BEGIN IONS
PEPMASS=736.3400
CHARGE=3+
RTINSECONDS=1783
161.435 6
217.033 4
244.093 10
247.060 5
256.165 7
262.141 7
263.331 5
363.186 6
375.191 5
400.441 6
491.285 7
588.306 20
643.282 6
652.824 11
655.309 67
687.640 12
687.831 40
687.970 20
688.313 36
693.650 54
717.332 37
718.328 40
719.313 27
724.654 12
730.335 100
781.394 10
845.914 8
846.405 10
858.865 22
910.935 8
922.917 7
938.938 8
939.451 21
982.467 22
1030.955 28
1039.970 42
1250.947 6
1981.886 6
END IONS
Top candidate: GADSGEEKEEGINREDKTDK [secure, 99%]
Calculated mass: 2205.9986 Da; Explained intensity: 68%; Cleavages seen: 11 of 19; Protein: Protein PBDC1 (PBDC1, Q9BVG4); Position in protein: 194-213; Species: Homo sapiens
Matched peaks: 244.09 = b3, 262.14 = y2, 363.19 = y3, 491.29 = y4, 588.31 = y10 2+, 652.82 = y11 2+, 655.31 = y17 3+, 693.65 = y18 3+, 717.33 = y6-H2O, 718.33 = y6-NH3, 730.34 = p-H2O 3+, 781.39 = y13 2+, 845.91 = y14 2+, 858.87 = b16 2+, 922.92 = b17 2+, 938.94 = y16 2+, 982.47 = y17 2+, 1030.96 = b19 2+, 1039.97 = y18 2+

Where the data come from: Biological source: Homo sapiens. Peptides were fragmented with HCD.